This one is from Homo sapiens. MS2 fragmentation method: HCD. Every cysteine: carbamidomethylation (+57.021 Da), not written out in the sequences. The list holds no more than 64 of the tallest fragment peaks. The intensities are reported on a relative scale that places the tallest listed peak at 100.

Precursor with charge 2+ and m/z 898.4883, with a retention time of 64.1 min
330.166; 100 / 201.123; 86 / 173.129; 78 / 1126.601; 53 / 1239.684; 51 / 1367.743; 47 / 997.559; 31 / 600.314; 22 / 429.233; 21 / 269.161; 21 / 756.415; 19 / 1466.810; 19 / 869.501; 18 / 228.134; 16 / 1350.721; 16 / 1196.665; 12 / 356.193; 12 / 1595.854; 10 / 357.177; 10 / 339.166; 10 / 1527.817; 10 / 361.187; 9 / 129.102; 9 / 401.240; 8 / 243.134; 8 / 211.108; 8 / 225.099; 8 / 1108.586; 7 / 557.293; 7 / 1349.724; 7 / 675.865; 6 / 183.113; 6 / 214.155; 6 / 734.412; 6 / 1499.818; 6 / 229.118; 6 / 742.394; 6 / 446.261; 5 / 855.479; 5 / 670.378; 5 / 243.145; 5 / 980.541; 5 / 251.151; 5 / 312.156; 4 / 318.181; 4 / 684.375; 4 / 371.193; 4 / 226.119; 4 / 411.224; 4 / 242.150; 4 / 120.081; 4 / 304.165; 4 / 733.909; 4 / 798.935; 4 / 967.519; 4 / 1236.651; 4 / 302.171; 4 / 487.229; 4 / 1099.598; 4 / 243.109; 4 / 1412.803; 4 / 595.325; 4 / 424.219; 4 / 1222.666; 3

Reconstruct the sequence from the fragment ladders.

The neutral mass is 1794.962 Da for the 2+ precursor at m/z 898.4883.

y ladder (C-terminus first), start = water + proton (19.018):
y2 269.161: +250.143 = a gap consistent with H + L/I
y3 356.193: +87.032 = S
y5 600.314: +244.121 = a gap consistent with F + P, or L/I + M
y6 756.415: +156.101 = R
y7 869.501: +113.086 = L/I
y8 997.559: +128.058 = Q
y9 1126.601: +129.042 = E
y10 1239.684: +113.083 = L/I
y11 1367.743: +128.059 = Q
y12 1466.810: +99.067 = V
y13 1595.854: +129.044 = E
What is left from the last y ion to MH+: 200.12 = a gap consistent with L/I + S, or T + V

b series, N-terminal residue first, counted from a proton (1.007):
b2 201.123: +200.116 = a gap consistent with L/I + S, or T + V
b3 330.166: +129.043 = E
b4 429.233: +99.067 = V
b5 557.293: +128.060 = Q
b6 670.378: +113.085 = L/I
b? 1196.665: +526.287 = an unresolved gap
b? 1527.817: +331.152 = an unresolved gap
Step from the final b ion to the whole peptide (MH+ - H2O): 250.14 = a gap consistent with H + L/I

Reading, N- to C-terminus: <200.116>EVQLEQLR<244.121>S<250.143> (unresolved stretches are given as masses). Any L could be I.

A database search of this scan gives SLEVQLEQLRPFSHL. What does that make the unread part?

200.116: SL, 200.116 by calculation
244.121: PF, 244.121 by calculation
250.143: HL, 250.143 by calculation
Peptide mass: 1794.963 Da (calculated).

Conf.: 0.99
Identified fragments: y2 (269.161); y3 (356.193); y5 (600.314); y6 (756.415); y7 (869.501); y8 (997.559); y9 (1126.601); y10 (1239.684); y11 (1367.743); y11^2 (684.375); y12 (1466.810); y12^2 (733.909); y13 (1595.854); b2 (201.123); b3 (330.166); b4 (429.233); b5 (557.293); b6 (670.378); b10 (1196.665); b13 (1527.817); y2-H2O (251.151); y9-H2O (1108.586); y10-NH3 (1222.666); y11-H2O (1349.724); y11-NH3 (1350.721); y11-NH3^2 (675.865); b2-H2O (183.113); b3-H2O (312.156); b4-H2O (411.224); a2 (173.129); a3 (302.171); a4 (401.240); a13 (1499.818); int. EV-H2O (211.108); int. QL-CO (214.155); int. SH (225.099); int. VQ (228.134); int. EV (229.118); int. QL (242.150); int. LE (243.134); int. EVQ-H2O (339.166); int. EVQ (357.177); int. QLE (371.193); F immonium (120.081); y12^2 M+1 (734.412)